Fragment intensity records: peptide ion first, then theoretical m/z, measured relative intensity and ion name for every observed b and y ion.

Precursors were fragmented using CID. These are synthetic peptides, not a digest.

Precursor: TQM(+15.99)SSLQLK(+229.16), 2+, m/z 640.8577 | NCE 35
230.114 (21) (b2), 376.276 (100) (y1), 377.149 (21) (b3), 464.181 (6) (b4), 489.360 (82) (y2),
526.305 (48) (y7^2+), 551.213 (9) (b5), 590.334 (10) (y8^2+), 617.418 (91) (y3), 664.297 (12) (b6),
730.502 (42) (y4), 792.356 (20) (b7), 817.534 (26) (y5), 904.567 (37) (y6), 905.440 (48) (b8),
1051.602 (34) (y7)

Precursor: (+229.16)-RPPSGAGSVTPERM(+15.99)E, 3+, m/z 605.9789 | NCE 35
519.798 (40) (b9^2+), 570.322 (100) (b10^2+), 677.292 (40) (y5), 683.370 (100) (b12^2+), 778.340 (20) (y6)

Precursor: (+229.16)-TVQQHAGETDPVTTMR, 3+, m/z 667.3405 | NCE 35
331.218 (2) (b1), 407.207 (1) (y3), 412.235 (40) (b5^2+), 430.286 (5) (b2), 447.753 (39) (b6^2+),
476.264 (9) (b7^2+), 508.255 (4) (y4), 525.250 (1) (y9^2+), 540.785 (21) (b8^2+), 558.345 (10) (b3),
589.280 (3) (y11^2+), 591.309 (9) (b9^2+), 607.323 (4) (y5), 648.823 (100) (b10^2+), 657.809 (6) (y12^2+),
686.403 (28) (b4), 697.349 (2) (b11^2+), 704.376 (54) (y6), 721.838 (2) (y13^2+), 746.883 (3) (b12^2+),
797.407 (1) (b13^2+), 819.403 (8) (y7), 823.462 (7) (b5), 835.402 (2) (y15^2+), 913.451 (3) (b15^2+),
920.451 (11) (y8), 1049.493 (4) (y9), 1106.515 (26) (y10), 1177.552 (13) (y11)

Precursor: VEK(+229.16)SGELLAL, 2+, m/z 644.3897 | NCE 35
316.223 (1) (y3), 429.307 (5) (y4), 430.240 (1) (b6^2+), 486.782 (13) (b7^2+), 530.334 (11) (y8^2+),
543.324 (53) (b8^2+), 578.842 (100) (b9^2+), 586.376 (9) (b3), 594.855 (1) (y9^2+), 615.371 (2) (y6),
673.408 (1) (b4), 859.472 (4) (b6), 972.556 (7) (b7), 1085.640 (3) (b8)